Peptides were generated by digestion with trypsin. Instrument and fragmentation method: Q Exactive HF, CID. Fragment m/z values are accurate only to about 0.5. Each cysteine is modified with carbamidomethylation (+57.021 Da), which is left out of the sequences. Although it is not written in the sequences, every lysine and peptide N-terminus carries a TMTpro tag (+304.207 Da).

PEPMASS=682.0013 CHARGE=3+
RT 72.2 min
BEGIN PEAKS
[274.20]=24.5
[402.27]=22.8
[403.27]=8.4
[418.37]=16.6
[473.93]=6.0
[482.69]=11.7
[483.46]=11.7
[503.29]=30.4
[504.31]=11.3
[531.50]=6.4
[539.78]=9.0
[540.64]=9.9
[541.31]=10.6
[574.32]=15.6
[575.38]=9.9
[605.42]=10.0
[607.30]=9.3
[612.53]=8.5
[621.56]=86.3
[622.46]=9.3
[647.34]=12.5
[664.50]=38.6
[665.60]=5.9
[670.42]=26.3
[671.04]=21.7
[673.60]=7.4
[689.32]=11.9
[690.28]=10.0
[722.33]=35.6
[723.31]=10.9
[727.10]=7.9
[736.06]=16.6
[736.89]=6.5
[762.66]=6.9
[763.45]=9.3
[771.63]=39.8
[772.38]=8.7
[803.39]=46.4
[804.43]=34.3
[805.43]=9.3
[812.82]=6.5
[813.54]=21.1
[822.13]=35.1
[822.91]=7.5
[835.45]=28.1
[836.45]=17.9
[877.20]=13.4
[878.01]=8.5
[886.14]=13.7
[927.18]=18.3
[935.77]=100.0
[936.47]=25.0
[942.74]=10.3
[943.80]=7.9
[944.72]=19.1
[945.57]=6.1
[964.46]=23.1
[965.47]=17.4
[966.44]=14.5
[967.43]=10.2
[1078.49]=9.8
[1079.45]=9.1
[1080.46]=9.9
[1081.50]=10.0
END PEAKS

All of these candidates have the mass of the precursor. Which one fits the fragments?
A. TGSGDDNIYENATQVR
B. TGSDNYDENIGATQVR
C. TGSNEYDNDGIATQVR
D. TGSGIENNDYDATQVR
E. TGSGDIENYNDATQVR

It is E, TGSGDIENYNDATQVR.

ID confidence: 99%
Interpreted peaks:
- 274.20: y2
- 402.27: y3
- 503.29: y4
- 574.32: y5
- 689.32: y6
- 803.39: y7
- 1080.46: y9
- 605.42: y10^2
- 607.30: b4
- 722.33: b5
- 835.45: b6
- 964.46: b7
- 1078.49: b8
- 539.78: b8^2
- 621.56: b9^2
- 736.06: b11^2
- 771.63: b12^2
- 822.13: b13^2
- 886.14: b14^2
- 935.77: b15^2
- 612.53: b9-H2O^2
- 812.82: b13-H2O^2
- 936.47: a7
- 403.27: y3 M+1
- 504.31: y4 M+1
- 723.31: b5 M+1
- 836.45: b6 M+1
- 965.47: b7 M+1